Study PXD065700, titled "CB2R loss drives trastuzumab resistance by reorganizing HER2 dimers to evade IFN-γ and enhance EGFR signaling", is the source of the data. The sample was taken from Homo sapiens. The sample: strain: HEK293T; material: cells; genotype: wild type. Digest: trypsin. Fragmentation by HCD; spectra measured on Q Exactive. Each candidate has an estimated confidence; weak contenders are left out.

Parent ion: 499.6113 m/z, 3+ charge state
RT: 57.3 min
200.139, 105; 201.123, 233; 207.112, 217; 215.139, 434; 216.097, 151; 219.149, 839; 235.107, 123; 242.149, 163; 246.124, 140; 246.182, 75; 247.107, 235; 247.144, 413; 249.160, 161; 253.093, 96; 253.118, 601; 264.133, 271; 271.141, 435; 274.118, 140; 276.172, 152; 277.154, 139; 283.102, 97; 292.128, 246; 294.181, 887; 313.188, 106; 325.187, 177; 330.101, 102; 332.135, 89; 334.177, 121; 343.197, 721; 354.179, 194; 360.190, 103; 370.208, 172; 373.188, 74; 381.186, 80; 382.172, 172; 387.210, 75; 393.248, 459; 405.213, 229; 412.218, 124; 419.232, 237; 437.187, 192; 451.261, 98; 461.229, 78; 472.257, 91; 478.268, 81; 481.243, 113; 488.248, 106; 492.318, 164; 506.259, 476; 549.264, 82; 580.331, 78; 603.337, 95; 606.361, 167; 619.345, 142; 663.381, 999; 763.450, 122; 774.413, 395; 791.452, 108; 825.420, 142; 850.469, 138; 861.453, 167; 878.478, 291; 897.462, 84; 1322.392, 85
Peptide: TLQYLSQGNVVFK (high)
Calculated mass: 1495.8035 Da
Precursor mass error: +5.7 ppm
Cleavages seen: 9 of 12
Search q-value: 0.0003
Protein's organism: Homo sapiens
Stretches of unproven order: T1-L2, S6-Q7, F12-K13
Matched peaks:
y6: 663.381
y2: 294.181
int(VF-CO): 219.149
b3: 343.197
b4: 506.259
y3: 393.248
int(GNV): 271.141
b2: 215.139
int(VF): 247.144
y7-NH3: 774.413
y8: 878.478
int(QY-CO): 264.133
int(QY): 292.128
int(LS): 201.123
int(LQY): 405.213
b3-H2O: 325.187
int(GNVV): 370.208
y8-NH3: 861.453
y5: 606.361
y4: 492.318
int(LQ): 242.149
y2-H2O: 276.172
int(SQ): 216.097
b5: 619.345
y2-NH3: 277.154
b4-H2O: 488.248
int(NVV): 313.188
a4: 478.268